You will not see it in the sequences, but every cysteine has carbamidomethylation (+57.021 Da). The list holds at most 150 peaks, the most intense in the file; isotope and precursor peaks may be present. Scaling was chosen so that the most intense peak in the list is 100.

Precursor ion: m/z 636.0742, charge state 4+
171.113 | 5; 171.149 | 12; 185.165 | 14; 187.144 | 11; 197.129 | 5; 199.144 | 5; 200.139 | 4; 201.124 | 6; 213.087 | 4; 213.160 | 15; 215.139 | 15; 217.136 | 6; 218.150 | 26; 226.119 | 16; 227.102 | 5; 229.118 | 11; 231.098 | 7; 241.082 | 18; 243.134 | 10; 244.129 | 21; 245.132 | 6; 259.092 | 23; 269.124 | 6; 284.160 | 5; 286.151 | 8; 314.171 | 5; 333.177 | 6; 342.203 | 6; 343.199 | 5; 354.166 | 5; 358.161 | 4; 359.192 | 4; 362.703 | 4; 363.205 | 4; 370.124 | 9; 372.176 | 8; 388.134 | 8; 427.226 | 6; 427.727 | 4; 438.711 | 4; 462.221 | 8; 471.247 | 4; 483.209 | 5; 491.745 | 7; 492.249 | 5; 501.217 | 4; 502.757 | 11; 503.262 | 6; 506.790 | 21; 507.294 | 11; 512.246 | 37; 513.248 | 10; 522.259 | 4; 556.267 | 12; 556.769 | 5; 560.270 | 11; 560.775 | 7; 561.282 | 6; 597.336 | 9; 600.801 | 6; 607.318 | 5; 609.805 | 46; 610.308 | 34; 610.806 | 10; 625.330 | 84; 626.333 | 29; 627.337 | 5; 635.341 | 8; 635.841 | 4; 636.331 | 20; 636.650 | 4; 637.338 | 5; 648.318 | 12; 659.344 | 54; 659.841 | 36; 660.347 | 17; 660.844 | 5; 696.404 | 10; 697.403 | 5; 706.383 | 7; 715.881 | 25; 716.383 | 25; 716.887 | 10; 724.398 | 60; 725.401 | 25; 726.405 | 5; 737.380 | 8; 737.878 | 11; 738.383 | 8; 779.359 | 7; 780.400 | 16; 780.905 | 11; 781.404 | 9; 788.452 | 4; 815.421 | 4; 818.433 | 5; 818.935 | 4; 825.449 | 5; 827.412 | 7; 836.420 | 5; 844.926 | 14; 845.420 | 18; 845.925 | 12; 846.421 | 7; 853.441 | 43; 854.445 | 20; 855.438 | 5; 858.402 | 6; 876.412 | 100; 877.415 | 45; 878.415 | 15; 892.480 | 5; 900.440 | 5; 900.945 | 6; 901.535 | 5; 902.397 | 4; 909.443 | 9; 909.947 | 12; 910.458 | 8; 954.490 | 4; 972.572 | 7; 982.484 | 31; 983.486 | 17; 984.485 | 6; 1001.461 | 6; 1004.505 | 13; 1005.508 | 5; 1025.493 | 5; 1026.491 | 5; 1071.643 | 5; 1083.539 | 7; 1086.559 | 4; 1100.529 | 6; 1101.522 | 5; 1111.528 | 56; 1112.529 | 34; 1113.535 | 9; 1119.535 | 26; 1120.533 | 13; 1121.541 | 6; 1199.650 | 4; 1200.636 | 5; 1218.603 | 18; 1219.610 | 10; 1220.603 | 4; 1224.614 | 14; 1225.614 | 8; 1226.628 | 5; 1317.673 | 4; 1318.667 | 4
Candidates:
* ERPEIVEEELVVDKPMSVEDAK, probability 0.98
Modifications: none | Formula: C109H181N27O40S | Cleavages seen: 17 of 21 | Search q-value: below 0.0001 | Protein: Ribosome hibernation promoting factor (hpf, O67537)
Fragment matches:
internal-VV-28	171.15
internal-IV-28	185.17
internal-VV	199.14
y2-18	200.14
y2-17	201.12
internal-IV	213.16
internal-EI-28	215.14
y2	218.15
internal-PE	227.10
internal-VE	229.12
internal-EE-28	231.10
internal-EE-18	241.08
internal-EI	243.13
internal-DK	244.13
internal-DK+i	245.13
internal-EE	259.09
b2-17	269.12
b2	286.15
internal-VVD	314.17
y3	333.18
internal-EIV	342.20
internal-VDK	343.20
internal-EEL-18	354.17
internal-VEE	358.16
b6^2	362.70
internal-EEE-18	370.12
internal-EEL	372.18
internal-EEE	388.13
b7^2	427.23
b7^2+i	427.73
y8^2	438.71
y4	462.22
internal-EIVE	471.25
b8^2	491.75
b8^2+i	492.25
internal-EEEL	501.22
y9^2	502.76
y9^2+i	503.26
b4	512.25
b4+i	513.25
b9^2	556.27
b9^2+i	556.77
y10^2	560.27
y10^2+i	560.78
a5	597.34
y11-18^2	600.80
b5-18	607.32
y11^2	609.81
y11^2+i	610.31
y11^2+2i	610.81
b5	625.33
b5+i	626.33
b5+2i	627.34
y6	648.32
y12^2	659.34
y12^2+i	659.84
y12^2+2i	660.35
y12^2+3i	660.84
a6	696.40
a6+i	697.40
b6-18	706.38
y13^2	715.88
y13^2+i	716.38
y13^2+2i	716.89
b6	724.40
b6+i	725.40
b6+2i	726.41
y7	779.36
y14^2	780.40
y14^2+i	780.91
y14^2+2i	781.40
a7	825.45
b7-17	836.42
y15^2	844.93
y15^2+i	845.42
y15^2+2i	845.93
y15^2+3i	846.42
b7	853.44
b7+i	854.45
y8-18	858.40
y8	876.41
y8+i	877.42
y8+2i	878.42
y16-18^2	900.44
y16-18^2+i	900.95
y16^2	909.44
y16^2+i	909.95
a8	954.49
b8	982.48
b8+i	983.49
b8+2i	984.49
y9	1004.51
y9+i	1005.51
a9	1083.54
b9	1111.53
b9+i	1112.53
b9+2i	1113.54
y10	1119.54
y10+i	1120.53
y10+2i	1121.54
y11	1218.60
y11+i	1219.61
y11+2i	1220.60
b10	1224.61
b10+i	1225.61
b10+2i	1226.63
y12	1317.67
y12+i	1318.67

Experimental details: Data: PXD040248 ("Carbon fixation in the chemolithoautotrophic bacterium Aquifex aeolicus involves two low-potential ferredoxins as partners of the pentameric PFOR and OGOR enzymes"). The sample was obtained from Aquifex aeolicus. Experimental condition: strain: VF5; material: cells; medium: SME mineral medium with thiosulfate under H2/CO2; time: late exponential phase; extract: total protein extract (5% SDS), S-Trap digestion. The sample was digested using trypsin. MS/MS on Q Exactive, fragmentation by HCD.